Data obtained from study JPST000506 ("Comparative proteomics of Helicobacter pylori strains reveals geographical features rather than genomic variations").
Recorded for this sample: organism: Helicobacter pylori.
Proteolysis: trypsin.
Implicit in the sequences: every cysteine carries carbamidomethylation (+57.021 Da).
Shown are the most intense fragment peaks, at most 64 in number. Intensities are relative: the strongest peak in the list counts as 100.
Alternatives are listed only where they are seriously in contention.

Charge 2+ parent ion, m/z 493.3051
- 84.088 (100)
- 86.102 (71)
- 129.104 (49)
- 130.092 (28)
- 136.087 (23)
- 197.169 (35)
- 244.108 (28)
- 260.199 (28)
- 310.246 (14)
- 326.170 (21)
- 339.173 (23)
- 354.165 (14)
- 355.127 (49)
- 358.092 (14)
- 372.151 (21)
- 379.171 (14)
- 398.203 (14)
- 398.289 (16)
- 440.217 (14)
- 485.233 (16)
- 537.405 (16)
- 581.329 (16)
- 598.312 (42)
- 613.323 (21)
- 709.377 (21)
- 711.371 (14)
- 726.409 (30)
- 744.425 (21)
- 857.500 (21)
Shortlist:
* KLQENLLK	favoured, 65%
* KLNLQEIK	outside chance, 30%
More than one peptide fits the precursor and some of the fragments.
Precursor neutral mass: 984.596 Da
Matched peaks (best match):
  260.20 y2+
  744.43 y6+
  857.50 y7+
  613.32 b5+
  726.41 b6+
  709.38 b6-NH3+